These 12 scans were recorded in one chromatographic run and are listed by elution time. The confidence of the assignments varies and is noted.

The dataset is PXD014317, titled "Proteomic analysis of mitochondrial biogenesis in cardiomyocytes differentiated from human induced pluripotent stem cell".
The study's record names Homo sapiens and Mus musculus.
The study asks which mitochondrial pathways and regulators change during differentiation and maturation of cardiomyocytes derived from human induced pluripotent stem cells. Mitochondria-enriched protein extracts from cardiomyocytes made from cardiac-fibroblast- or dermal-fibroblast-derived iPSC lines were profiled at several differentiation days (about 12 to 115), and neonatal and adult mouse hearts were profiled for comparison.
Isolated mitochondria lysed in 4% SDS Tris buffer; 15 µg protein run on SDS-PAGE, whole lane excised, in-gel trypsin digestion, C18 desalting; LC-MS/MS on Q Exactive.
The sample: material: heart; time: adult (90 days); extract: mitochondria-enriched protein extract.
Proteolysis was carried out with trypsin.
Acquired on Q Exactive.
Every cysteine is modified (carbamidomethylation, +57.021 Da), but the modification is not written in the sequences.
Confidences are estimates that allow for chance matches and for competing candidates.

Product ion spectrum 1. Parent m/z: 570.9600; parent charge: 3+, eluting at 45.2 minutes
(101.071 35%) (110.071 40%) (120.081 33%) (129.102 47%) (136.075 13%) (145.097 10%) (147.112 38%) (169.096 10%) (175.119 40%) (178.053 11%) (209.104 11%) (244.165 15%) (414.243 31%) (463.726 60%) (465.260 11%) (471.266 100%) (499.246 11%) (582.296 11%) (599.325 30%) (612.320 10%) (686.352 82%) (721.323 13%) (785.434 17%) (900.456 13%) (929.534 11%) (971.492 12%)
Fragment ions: 101.071 (Imm-Q) | 110.071 (Imm-H) | 120.081 (Imm-F) | 169.096 (b2-NH3) | 175.119 (y1) | 209.104 (internal-HA) | 414.243 (y4) | 463.726 (b9++) | 465.260 (b5) | 471.266 (y5) | 582.296 (y6-NH3) | 599.325 (y6) | 612.320 (b6) | 686.352 (y7) | 785.434 (y8) | 900.456 (y9) | 971.492 (y10)
Putative IDs:
* GKHAAFQADVSQGPAAR	confident
Bond coverage: 10 of 16
Taxon: Mus musculus
Neutral mass: 1709.858 Da

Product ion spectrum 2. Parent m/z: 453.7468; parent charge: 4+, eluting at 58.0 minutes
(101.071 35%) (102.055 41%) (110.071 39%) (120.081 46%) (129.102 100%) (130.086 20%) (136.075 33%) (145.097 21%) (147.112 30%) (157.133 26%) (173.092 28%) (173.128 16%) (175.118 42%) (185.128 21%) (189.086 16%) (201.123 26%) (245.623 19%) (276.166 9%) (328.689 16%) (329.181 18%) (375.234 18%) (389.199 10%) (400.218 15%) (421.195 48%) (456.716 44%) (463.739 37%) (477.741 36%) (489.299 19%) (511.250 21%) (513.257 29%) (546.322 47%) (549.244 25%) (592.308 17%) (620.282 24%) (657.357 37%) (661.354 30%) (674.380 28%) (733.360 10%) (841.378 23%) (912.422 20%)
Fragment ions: 101.071 (Imm-Q) | 102.055 (Imm-E) | 110.071 (Imm-H) | 129.102 (y1-H2O) | 130.086 (y1-NH3) | 147.112 (y1) | 328.689 (y6-H2O++) | 329.181 (y6-NH3++) | 400.218 (internal-GDKV) | 421.195 (b7++) | 477.741 (b8++) | 489.299 (y4) | 513.257 (b9++) | 546.322 (y5) | 657.357 (y6-NH3) | 674.380 (y6) | 841.378 (b7)
Putative IDs:
* HKLM[Oxidation]EADIAIQGDKVK	probable
Bond coverage: 7 of 15
Neutral mass: 1810.958 Da

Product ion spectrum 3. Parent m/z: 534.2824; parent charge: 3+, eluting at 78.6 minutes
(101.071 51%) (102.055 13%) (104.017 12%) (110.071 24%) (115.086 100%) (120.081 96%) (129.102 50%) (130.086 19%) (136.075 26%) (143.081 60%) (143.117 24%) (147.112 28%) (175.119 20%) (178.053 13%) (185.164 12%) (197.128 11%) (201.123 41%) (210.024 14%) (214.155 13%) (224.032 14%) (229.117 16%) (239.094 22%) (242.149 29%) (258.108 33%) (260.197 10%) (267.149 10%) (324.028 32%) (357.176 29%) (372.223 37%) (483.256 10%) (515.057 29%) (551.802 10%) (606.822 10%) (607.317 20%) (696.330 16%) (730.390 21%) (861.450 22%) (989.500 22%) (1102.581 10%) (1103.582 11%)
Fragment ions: 101.071 (Imm-Q) | 102.055 (Imm-E) | 115.086 (a2) | 129.102 (y1-H2O) | 130.086 (y1-NH3) | 143.081 (b2) | 147.112 (y1) | 258.108 (b3) | 357.176 (internal-DLQ) | 372.223 (y3) | 483.256 (y4-H2O) | 551.802 (y9++) | 606.822 (y10-H2O++) | 607.317 (y10-NH3++) | 861.450 (y7) | 989.500 (y8) | 1102.581 (y9) | 1103.582 (y9 13C)
Putative IDs:
* AADLQIQMTKEPQK	confident
Bond coverage: 7 of 13
Neutral mass: 1599.825 Da

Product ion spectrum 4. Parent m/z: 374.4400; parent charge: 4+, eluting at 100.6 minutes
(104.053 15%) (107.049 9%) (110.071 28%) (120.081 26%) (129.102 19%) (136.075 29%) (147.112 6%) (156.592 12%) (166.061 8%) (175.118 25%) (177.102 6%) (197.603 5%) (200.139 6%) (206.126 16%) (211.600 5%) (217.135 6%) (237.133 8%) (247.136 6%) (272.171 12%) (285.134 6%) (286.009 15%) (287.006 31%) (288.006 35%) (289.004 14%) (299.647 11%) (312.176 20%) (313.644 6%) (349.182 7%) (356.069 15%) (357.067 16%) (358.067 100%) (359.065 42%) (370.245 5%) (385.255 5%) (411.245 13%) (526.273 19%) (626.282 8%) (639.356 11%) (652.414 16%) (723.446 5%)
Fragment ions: 104.053 (Imm-M) | 110.071 (Imm-H) | 120.081 (Imm-F) | 156.592 (y2++) | 175.118 (y1) | 206.126 (y3++) | 237.133 (b2) | 312.176 (y2) | 411.245 (y3) | 526.273 (y4) | 639.356 (y5)
Putative IDs:
* VHFHGFMLDVHR	confident
Bond coverage: 6 of 11
Taxon: Mus musculus
Neutral mass: 1493.731 Da

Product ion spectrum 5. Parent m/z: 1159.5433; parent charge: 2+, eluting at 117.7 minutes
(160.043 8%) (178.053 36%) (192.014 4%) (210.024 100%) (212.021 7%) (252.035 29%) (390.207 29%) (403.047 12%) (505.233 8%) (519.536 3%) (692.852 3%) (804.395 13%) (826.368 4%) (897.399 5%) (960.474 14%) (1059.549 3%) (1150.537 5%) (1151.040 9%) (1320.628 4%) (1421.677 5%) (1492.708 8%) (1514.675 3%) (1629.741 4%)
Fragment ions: 390.207 (y4) | 505.233 (y5) | 804.395 (y7) | 826.368 (b8) | 897.399 (b9) | 960.474 (y9) | 1059.549 (y10) | 1150.537 (p-H2O++) | 1151.040 (p-H2O++ 13C) | 1320.628 (y12) | 1421.677 (y13) | 1492.708 (y14) | 1514.675 (b15)
Putative IDs:
* VASEQSSHATCTVGVWIDAGSR	probable
Bond coverage: 8 of 21
Taxon: Mus musculus
Neutral mass: 2317.072 Da

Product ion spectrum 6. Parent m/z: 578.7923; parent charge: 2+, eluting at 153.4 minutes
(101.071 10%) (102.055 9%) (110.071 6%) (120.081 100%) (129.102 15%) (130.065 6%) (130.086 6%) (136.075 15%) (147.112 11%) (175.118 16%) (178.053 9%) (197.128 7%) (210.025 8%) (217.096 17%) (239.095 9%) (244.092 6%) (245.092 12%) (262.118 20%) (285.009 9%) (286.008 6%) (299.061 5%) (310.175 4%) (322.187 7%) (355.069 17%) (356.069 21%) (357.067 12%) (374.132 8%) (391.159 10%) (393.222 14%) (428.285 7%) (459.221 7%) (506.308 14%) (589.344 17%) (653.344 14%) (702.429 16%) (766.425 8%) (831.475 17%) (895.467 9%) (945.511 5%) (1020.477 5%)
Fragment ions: 102.055 (Imm-E) | 120.081 (Imm-F) | 175.118 (y1) | 244.092 (internal-NE) | 245.092 (b2-NH3) | 262.118 (b2) | 322.187 (y2) | 374.132 (b3-NH3) | 391.159 (b3) | 393.222 (y3) | 506.308 (y4) | 589.344 (y5-CH4SO) | 653.344 (y5) | 702.429 (y6-CH4SO) | 766.425 (y6) | 895.467 (y7) | 945.511 (y8-CH4SO)
Putative IDs:
* FNELM[Oxidation]IAFR	confident
Bond coverage: 7 of 8
Taxon: Mus musculus
Neutral mass: 1155.570 Da

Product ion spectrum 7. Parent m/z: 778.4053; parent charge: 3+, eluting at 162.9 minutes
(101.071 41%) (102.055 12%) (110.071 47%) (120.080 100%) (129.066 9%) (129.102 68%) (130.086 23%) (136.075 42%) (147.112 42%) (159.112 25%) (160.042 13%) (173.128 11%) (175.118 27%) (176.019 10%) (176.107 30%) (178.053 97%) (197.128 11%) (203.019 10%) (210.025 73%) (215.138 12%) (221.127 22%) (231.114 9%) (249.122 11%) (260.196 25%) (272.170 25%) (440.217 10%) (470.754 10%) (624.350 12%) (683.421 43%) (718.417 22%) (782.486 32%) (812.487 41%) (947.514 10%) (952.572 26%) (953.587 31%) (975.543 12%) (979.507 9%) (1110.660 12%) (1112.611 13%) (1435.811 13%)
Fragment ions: 101.071 (Imm-Q) | 102.055 (Imm-E) | 110.071 (Imm-H) | 120.080 (Imm-F) | 129.102 (y1-H2O) | 130.086 (y1-NH3) | 136.075 (Imm-Y) | 147.112 (y1) | 221.127 (a2) | 231.114 (b2-H2O) | 249.122 (b2) | 260.196 (y2) | 624.350 (internal-PIIHY) | 718.417 (y12++) | 812.487 (y7) | 975.543 (y8) | 1112.611 (y9) | 1435.811 (y12)
Putative IDs:
* FTQNM[Oxidation]M[Oxidation]LPIIHYPNEVIIK	probable
Bond coverage: 7 of 18
Taxon: Mus musculus
Neutral mass: 2332.194 Da

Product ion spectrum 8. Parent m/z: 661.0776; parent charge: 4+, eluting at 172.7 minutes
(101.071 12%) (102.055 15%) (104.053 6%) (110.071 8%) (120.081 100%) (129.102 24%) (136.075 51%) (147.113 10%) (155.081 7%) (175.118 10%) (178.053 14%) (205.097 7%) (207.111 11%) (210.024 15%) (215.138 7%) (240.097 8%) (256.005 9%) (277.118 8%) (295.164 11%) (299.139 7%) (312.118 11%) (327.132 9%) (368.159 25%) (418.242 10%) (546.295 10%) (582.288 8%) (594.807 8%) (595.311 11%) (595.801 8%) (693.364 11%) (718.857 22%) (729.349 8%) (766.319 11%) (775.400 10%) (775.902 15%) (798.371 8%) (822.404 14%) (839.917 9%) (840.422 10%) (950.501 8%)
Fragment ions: 101.071 (a1) | 102.055 (Imm-E) | 120.081 (Imm-F) | 155.081 (internal-PG) | 175.118 (y1) | 205.097 (internal-GF) | 215.138 (internal-LT) | 240.097 (b2-H2O) | 277.118 (internal-FE) | 418.242 (y4) | 546.295 (y5) | 582.288 (b6) | 594.807 (y10-H2O++) | 595.311 (y10-H2O++ 13C) | 693.364 (y6) | 718.857 (y12++) | 729.349 (b7) | 775.400 (y13++) | 775.902 (y13++ 13C) | 798.371 (b8-H2O) | 822.404 (y7) | 839.917 (y14++) | 840.422 (y14++ 13C) | 950.501 (y8)
Putative IDs:
* QEPGLGFSFELTEQQKEFQATAR	confident
Bond coverage: 11 of 22
Taxon: Mus musculus
Neutral mass: 2640.281 Da

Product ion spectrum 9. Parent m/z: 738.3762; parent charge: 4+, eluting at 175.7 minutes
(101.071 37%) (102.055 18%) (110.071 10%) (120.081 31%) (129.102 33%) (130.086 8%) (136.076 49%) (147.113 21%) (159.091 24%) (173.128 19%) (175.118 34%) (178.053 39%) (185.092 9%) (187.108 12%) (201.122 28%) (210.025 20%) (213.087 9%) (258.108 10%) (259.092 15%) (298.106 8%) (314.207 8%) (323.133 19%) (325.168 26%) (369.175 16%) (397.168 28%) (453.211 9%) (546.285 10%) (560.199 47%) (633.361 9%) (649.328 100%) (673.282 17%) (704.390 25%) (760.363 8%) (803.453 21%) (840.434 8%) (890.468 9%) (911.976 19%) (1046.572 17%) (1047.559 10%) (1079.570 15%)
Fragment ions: 101.071 (Imm-Q) | 102.055 (a1) | 110.071 (Imm-H) | 136.076 (Imm-Y) | 159.091 (Imm-W) | 175.118 (y1) | 213.087 (b2-H2O) | 325.168 (y5++) | 453.211 (y3) | 649.328 (y5) | 760.363 (y6-NH3) | 890.468 (y7) | 911.976 (y15++)
Putative IDs:
* ETQEELGLEVPKEHVWGVLQPVYDR	probable
Bond coverage: 5 of 24
Taxon: Mus musculus
Neutral mass: 2949.476 Da

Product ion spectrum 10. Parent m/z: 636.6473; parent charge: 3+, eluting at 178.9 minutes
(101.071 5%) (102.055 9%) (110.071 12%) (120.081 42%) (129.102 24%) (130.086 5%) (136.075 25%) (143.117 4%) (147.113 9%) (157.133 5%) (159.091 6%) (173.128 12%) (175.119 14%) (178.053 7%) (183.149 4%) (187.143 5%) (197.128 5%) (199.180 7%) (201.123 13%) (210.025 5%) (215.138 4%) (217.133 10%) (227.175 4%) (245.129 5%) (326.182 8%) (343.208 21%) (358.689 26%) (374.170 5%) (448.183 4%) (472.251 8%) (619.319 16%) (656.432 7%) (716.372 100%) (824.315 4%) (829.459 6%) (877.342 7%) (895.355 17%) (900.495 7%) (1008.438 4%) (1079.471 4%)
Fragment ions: 102.055 (Imm-E) | 120.081 (Imm-F) | 136.075 (Imm-Y) | 173.128 (a2) | 175.119 (y1) | 201.123 (b2) | 217.133 (internal-PF-CO) | 245.129 (internal-PF) | 326.182 (y3-NH3) | 343.208 (y3) | 358.689 (y6++) | 374.170 (internal-PFE) | 472.251 (y4) | 619.319 (y5) | 716.372 (y6) | 824.315 (b8) | 829.459 (y7) | 877.342 (b9-H2O) | 895.355 (b9) | 900.495 (y8) | 1008.438 (b10) | 1079.471 (b11)
Putative IDs:
* LSYCGGGEALAIPFEPAR	confident
Bond coverage: 10 of 17
Taxon: Mus musculus
Neutral mass: 1906.920 Da

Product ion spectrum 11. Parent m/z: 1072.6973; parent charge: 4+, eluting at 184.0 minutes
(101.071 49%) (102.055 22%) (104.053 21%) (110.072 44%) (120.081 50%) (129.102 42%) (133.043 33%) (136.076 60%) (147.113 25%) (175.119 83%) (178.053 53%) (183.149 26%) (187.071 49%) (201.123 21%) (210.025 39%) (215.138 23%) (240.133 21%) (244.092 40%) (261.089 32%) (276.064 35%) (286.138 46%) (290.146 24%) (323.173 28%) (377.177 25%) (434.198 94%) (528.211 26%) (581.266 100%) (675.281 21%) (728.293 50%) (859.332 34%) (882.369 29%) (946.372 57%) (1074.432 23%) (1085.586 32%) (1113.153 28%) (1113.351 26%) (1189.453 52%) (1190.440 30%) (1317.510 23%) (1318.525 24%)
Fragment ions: 101.071 (Imm-Q) | 102.055 (a1) | 104.053 (Imm-M) | 110.072 (Imm-H) | 120.081 (Imm-F) | 133.043 (Imm-C(cam)) | 175.119 (y1) | 187.071 (b2) | 244.092 (internal-DQ) | 261.089 (internal-ME) | 276.064 (internal-DC) | 286.138 (b3) | 290.146 (y2) | 377.177 (y3) | 434.198 (y4) | 528.211 (b5-H2O) | 581.266 (y5) | 675.281 (b6-H2O) | 728.293 (y6) | 859.332 (y7) | 882.369 (y8-CH4SO) | 946.372 (y8) | 1074.432 (y9) | 1189.453 (y10) | 1317.510 (y11) | 1318.525 (y11 13C)
Putative IDs:
* EGVMEFLLANHPLDCPICDQGGECDLQDQSMM[Oxidation]FGSDR	likely
* EGVMEFLLANHPLDCPICDQGGECDLQDQSM[Oxidation]MFGSDR	unlikely
The site of the modification is ambiguous.
Taxon: Mus musculus
Neutral mass: 4286.760 Da

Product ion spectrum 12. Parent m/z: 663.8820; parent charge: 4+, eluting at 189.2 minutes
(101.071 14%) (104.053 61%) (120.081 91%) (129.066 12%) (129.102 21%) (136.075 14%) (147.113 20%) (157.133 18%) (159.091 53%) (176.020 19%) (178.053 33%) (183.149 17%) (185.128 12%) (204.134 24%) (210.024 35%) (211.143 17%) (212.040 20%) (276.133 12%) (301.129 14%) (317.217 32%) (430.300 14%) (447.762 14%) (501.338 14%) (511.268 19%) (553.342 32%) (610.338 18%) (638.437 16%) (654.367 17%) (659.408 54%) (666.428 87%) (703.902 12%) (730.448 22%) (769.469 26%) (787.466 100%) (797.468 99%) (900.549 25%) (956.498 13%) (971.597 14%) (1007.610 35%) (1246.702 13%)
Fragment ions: 101.071 (internal-AG-CO) | 104.053 (Imm-M) | 120.081 (b2-NH3++) | 129.066 (internal-AG) | 129.102 (y1-H2O) | 147.113 (y1) | 157.133 (internal-AL-CO) | 159.091 (Imm-W) | 183.149 (internal-PL-CO) | 185.128 (internal-AL) | 204.134 (y2) | 211.143 (internal-PL) | 276.133 (internal-AGF) | 301.129 (internal-WN) | 317.217 (y3) | 430.300 (y4) | 447.762 (b8++) | 501.338 (y5) | 511.268 (internal-PLWN) | 553.342 (b5) | 638.437 (a6) | 654.367 (b11++) | 659.408 (y7) | 666.428 (b6) | 703.902 (b12++) | 730.448 (y8) | 769.469 (a7) | 787.466 (y9) | 797.468 (b7) | 900.549 (y10) | 1007.610 (b9) | 1246.702 (y14)
Putative IDs:
* VRPTVLMPLWNVAGFALGAGTALLGK	confident
Bond coverage: 16 of 25
Taxon: Mus musculus
Neutral mass: 2651.499 Da